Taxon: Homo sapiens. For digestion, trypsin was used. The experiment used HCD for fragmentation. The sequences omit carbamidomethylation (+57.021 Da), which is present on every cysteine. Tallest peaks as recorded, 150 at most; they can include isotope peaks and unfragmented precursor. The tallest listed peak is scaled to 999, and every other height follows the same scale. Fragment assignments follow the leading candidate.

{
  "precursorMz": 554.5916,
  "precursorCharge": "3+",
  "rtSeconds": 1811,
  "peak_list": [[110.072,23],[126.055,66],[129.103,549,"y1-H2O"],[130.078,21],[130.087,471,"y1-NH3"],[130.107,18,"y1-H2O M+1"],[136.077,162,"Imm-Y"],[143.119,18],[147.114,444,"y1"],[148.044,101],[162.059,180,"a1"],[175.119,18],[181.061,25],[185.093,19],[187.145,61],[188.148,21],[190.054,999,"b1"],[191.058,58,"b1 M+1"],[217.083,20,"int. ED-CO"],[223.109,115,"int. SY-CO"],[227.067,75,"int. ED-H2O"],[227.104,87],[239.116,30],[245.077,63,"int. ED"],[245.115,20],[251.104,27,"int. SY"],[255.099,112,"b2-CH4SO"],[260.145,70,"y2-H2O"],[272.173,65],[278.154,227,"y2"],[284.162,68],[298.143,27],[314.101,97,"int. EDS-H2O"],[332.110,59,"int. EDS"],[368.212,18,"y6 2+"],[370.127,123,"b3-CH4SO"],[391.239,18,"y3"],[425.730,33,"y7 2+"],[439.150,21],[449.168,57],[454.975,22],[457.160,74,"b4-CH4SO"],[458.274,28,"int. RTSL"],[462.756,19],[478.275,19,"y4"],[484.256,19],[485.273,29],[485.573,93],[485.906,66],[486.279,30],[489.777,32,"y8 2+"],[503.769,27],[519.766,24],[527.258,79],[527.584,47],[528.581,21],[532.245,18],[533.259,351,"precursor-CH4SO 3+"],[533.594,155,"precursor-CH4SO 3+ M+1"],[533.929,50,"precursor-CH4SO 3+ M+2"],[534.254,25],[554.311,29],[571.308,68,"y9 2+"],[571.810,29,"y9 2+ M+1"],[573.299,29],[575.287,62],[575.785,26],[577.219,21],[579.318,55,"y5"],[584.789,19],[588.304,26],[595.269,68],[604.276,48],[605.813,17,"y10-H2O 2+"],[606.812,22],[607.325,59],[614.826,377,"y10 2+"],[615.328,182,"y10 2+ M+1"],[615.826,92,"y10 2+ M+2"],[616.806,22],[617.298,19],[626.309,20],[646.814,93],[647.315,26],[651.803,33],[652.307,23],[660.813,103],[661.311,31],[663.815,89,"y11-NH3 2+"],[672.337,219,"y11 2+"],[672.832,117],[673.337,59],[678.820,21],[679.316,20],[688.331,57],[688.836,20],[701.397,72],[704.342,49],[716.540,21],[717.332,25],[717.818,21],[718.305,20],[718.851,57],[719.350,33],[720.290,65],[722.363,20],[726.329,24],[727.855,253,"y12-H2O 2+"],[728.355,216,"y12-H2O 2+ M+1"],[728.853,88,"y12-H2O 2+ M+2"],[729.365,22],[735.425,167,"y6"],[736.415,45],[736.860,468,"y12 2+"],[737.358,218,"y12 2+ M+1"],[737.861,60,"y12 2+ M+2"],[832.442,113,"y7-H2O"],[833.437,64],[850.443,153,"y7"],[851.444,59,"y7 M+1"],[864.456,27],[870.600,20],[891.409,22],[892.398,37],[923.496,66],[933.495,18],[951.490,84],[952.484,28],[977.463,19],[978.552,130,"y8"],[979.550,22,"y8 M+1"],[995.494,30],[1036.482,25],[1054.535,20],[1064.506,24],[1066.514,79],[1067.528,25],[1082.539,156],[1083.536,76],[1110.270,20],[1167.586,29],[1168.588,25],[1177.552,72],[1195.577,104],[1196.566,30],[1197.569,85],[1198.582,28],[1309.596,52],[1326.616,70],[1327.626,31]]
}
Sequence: (ac)-M(ox)EDSYKDRTSLMK [very strong, 99%]
PTMs: acetylation on the N-terminus and oxidation on M1
Theoretical neutral mass: 1660.7437 Da
Share of listed intensity explained: 65%
Source protein: Synaptic vesicle glycoprotein 2C (SV2C, Q496J9)
Residues: 1-13
Precursor neutral mass: 1660.753 Da
Residues the ladder does not order: none